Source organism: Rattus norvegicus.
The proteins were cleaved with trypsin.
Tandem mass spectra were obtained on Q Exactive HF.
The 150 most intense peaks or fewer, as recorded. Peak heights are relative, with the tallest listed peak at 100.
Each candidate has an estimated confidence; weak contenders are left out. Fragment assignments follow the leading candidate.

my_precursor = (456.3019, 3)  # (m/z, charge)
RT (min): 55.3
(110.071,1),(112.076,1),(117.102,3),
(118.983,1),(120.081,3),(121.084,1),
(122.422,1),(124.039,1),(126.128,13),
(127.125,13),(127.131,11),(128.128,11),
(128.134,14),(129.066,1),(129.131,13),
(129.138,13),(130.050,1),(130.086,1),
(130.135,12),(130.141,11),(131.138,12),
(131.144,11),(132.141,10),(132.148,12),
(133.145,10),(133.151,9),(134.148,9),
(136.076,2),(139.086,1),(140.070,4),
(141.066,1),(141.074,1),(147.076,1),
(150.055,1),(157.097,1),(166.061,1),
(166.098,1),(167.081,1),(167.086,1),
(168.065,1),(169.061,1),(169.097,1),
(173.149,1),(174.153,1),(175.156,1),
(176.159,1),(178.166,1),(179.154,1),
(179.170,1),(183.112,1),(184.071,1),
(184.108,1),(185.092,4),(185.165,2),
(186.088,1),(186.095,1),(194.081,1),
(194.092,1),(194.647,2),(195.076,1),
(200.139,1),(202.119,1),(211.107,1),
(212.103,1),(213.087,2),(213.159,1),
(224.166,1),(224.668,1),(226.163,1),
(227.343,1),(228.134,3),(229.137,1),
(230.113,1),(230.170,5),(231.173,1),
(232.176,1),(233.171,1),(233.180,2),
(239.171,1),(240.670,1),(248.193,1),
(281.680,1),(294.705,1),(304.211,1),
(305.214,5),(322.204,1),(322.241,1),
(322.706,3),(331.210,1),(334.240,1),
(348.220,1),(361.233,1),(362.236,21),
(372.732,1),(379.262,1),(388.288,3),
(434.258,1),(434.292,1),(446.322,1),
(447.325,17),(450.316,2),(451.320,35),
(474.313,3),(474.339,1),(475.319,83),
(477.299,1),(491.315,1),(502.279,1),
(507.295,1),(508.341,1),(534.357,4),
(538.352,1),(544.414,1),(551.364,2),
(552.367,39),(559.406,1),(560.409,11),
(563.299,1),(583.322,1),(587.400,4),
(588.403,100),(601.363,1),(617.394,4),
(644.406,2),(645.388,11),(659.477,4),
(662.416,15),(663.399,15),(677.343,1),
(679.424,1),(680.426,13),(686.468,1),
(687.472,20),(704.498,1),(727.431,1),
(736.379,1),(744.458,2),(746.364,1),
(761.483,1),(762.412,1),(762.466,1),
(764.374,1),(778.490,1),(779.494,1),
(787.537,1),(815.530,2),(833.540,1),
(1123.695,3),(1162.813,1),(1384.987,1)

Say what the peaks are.
  451.32 y1
  226.16 y1++
  552.37 y2
  680.43 y3
  779.49 y4
  362.24 b1
  475.32 b2
  588.40 b3
  687.47 b4
  815.53 b5
  434.29 y1-NH3
  534.36 y2-H2O
  662.42 y3-H2O
  663.40 y3-NH3
  761.48 y4-H2O
  762.47 y4-NH3
  334.24 a1
  447.33 a2
  560.41 a3
  659.48 a4
  787.54 a5
  185.17 int LV-CO
  200.14 int VQ-CO
  202.12 int QT-CO
  212.10 int QT-H2O
  213.16 int LV
  228.13 int VQ
  230.11 int QT
  305.21 cleaved tag
  126.13 reporter ion
  127.13 reporter ion
  127.13 reporter ion
  128.13 reporter ion
  128.13 reporter ion
  129.13 reporter ion
  129.14 reporter ion
  130.14 reporter ion
  130.14 reporter ion
  131.14 reporter ion
  131.14 reporter ion
  132.14 reporter ion
  132.15 reporter ion
  133.15 reporter ion
  133.15 reporter ion
  134.15 reporter ion
  229.14 int VQ isotope

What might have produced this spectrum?
(tmtpro)-GILVQTK(tmtpro)
Conf.: secure
Competing matches: none close

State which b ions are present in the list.
b1, b2, b3, b4 and b5.

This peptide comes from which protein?
H1.3 linker histone, cluster member (H4f3, M0R7B4), residues 92 to 98 (shared; other genes: 1).